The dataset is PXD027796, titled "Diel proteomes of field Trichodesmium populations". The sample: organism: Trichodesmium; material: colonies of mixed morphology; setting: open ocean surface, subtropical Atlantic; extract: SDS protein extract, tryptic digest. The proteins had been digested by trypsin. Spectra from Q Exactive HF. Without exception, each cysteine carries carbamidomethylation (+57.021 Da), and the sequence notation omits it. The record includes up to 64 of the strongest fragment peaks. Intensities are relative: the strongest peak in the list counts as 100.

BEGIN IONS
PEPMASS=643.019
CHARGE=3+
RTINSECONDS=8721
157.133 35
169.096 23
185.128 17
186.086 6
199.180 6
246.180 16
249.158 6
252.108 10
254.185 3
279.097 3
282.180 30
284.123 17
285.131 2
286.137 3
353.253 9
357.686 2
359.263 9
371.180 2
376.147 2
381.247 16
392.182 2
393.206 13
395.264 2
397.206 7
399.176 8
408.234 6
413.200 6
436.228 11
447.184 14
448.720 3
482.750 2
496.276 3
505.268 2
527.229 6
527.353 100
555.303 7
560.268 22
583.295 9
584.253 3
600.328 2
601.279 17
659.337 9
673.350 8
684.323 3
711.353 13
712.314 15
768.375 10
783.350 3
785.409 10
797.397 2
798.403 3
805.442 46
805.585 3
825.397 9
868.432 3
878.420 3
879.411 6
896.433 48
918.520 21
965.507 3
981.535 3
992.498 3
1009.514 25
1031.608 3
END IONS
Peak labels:
- 527.353: y5
- 896.433: b9
- 805.442: y7
- 157.133: a2
- 282.180: int PAI
- 1009.514: b10
- 169.096: int PA
- 918.520: y8
- 284.123: int DPA
- 185.128: b2
- 381.247: int PAIV
- 246.180: y2
- 447.184: int YDPA
- 711.353: b7
- 436.228: b5
- 252.108: int GGH
- 768.375: b8
- 583.295: b6
- 359.263: y3
- 399.176: int GGHF
- 397.206: int DPAI
- 555.303: a6
- 408.234: a5
- 186.086: int QG
- 879.411: b9-17
- 992.498: b10-17
- 868.432: a9
- 1031.608: y9
- 279.097: int YD
- 448.720: b9^2
- 878.420: b9-18
- 392.182: int IYD
- 376.147: int YDP
- 600.328: y11-17^2
- 285.131: int HF
Peptide matches: {"ALGGHFQGQLIYDPAIVK": 0.99}
Modified residues: none
Formula: C90H139N23O24
Theoretical neutral mass: 1926.0363 Da